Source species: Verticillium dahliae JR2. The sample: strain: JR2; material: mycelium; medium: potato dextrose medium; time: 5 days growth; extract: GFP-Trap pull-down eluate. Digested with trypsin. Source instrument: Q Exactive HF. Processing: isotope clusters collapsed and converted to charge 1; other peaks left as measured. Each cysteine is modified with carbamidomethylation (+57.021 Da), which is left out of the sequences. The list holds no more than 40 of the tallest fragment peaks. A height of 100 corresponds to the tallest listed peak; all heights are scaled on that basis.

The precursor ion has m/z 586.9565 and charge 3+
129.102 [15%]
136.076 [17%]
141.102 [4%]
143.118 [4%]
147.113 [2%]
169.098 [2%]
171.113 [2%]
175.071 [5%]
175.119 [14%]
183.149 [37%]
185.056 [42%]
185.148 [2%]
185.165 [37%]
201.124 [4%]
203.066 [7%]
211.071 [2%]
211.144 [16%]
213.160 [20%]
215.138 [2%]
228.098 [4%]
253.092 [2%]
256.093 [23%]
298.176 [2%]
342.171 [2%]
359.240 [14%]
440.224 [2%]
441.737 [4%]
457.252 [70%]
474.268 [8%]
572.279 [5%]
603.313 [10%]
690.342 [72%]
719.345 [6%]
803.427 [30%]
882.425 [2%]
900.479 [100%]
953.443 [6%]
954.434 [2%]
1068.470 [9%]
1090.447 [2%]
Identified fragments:
136.076,imm Y
175.119,y1
185.165,a2
213.160,b2
440.224,y4-NH3
457.252,y4
572.279,y5
719.345,y6
882.425,y7
953.443,y8
1068.470,y9
Best hit: VLVAGNHDAYFDPNAR, confident, 99%
PTMs: none | Chemical formula: C78H115N23O24 | Calculated monoisotopic mass: 1757.8485 Da | Bonds covered: 8 of 15 | Protein: Calcineurin-like phosphoesterase domain-containing protein (BJF96_g180, A0A2J8CJP5) | Precursor neutral mass: 1757.848 Da